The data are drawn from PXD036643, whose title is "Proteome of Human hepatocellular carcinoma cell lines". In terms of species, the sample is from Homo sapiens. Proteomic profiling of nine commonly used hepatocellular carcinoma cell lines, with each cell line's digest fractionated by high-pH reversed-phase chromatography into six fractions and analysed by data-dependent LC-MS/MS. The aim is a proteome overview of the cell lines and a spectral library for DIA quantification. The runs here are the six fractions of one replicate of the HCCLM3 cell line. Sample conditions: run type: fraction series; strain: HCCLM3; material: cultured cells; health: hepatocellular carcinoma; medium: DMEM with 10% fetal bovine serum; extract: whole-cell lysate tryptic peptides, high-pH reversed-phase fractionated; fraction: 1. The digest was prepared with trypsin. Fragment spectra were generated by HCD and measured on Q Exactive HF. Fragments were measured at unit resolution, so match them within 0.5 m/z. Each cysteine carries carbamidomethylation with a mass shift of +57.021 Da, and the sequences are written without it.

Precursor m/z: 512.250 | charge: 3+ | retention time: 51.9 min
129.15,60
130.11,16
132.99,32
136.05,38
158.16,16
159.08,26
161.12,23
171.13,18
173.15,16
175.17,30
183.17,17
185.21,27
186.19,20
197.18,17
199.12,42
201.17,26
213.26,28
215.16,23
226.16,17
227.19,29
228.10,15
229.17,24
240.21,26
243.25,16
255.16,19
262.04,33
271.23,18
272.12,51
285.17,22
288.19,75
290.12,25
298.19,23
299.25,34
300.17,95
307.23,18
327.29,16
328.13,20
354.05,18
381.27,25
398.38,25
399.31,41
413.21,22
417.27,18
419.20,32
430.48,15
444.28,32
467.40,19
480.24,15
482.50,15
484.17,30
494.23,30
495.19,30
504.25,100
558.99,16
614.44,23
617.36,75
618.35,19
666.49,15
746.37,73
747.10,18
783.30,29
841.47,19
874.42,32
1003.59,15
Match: CEELEKEISELR
Estimated probability: 99%
Modified residues: only the fixed ones; Calculated monoisotopic mass: 1533.7345 Da; Intensity explained: 32%; Bonds covered: 10 of 11; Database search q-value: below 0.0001; Taxon: Homo sapiens; Order not shown by the fragments: C1-E2
Annotated peaks: 132.99 a1, 175.17 y1, 262.04 a2, 288.19 y2, 290.12 b2, 417.27 y3, 419.20 b3, 504.25 y4, 558.99 y9(2+), 614.44 y10-H2O(2+), 617.36 y5, 618.35 y5+i, 746.37 y6, 874.42 y7, 1003.59 y8